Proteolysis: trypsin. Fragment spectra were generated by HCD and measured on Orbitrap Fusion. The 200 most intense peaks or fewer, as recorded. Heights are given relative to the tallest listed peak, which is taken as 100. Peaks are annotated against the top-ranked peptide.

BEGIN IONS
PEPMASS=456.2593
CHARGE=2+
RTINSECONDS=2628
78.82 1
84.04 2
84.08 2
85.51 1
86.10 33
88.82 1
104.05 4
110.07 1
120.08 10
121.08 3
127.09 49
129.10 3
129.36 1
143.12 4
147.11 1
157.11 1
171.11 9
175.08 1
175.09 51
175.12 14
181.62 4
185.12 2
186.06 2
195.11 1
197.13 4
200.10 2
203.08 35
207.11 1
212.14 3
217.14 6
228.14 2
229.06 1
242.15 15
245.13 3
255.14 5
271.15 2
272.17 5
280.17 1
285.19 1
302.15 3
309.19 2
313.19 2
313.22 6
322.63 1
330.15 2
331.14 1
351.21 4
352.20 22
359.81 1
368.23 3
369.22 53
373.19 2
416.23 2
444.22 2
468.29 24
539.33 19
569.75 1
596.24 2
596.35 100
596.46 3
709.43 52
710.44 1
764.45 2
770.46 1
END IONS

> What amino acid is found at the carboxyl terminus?
R (arginine).

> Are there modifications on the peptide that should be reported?
No, none.

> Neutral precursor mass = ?
910.504 Da, the result of (m/z minus 1.00728) times 2.

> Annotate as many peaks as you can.
| m/z | ion |
|---|---|
| 175.12 | y1+ |
| 272.17 | y2+ |
| 369.22 | y3+ |
| 468.29 | y4+ |
| 539.33 | y5+ |
| 596.35 | y6+ |
| 709.43 | y7+ |
| 203.08 | b2+ |
| 373.19 | b4+ |
| 444.22 | b5+ |
| 157.11 | y1-H2O+ |
| 255.14 | y2-NH3+ |
| 351.21 | y3-H2O+ |
| 352.20 | y3-NH3+ |
| 175.09 | a2+ |
| 416.23 | a5+ |
| 143.12 | internal-LG-CO |
| 171.11 | internal-LG |
| 195.11 | internal-PP |
| 197.13 | internal-VP |
| 217.14 | internal-ML-CO |
| 228.14 | internal-GAV |
| 242.15 | internal-LGA |
| 245.13 | internal-ML |
| 302.15 | internal-MLG |
| 86.10 | Imm-L/I |
| 104.05 | Imm-M |
| 710.44 | y7+ iso1 |

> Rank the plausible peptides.
AMLGAVPPR (confident, 99%)

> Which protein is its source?
5-methyltetrahydropteroyltriglutamate--homocysteine methyltransferase 1 (MS1, O50008), residues 73 to 81; it is shared, with other genes numbering 4.

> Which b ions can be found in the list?
b2, b4 and b5.